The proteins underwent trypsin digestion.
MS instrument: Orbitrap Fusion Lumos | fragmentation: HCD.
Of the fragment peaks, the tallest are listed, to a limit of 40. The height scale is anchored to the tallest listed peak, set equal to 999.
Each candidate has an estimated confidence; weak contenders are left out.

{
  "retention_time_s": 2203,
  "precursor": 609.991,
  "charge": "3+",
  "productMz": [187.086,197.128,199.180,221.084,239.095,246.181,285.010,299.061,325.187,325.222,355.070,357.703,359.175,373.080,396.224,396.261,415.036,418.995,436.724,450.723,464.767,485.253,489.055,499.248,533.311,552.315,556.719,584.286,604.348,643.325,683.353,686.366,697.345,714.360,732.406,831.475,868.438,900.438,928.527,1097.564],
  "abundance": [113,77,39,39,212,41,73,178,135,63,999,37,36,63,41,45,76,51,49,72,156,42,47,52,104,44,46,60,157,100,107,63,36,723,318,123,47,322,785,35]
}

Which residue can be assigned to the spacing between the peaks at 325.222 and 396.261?
The two peaks differ by 71.039; this matches alanine (A), residue mass 71.037.

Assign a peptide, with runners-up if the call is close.
KPVASC(cam)AWPVQAGMVVK
ID confidence: 99%

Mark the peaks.
| m/z | ion |
|---|---|
| 246.181 | y2 |
| 533.311 | y5 |
| 604.348 | y6 |
| 732.406 | y7 |
| 831.475 | y8 |
| 928.527 | y9 |
| 464.767 | y9(2+) |
| 325.222 | b3 |
| 396.261 | b4 |
| 643.325 | b6 |
| 714.360 | b7 |
| 900.438 | b8 |
| 450.723 | b8(2+) |
| 499.248 | b9(2+) |
| 686.366 | a7 |
| 197.128 | internal PV |
| 325.187 | internal PVQ |
| 359.175 | internal AGMV |
| 396.224 | internal PVQA |
| 584.286 | internal PVQAGM |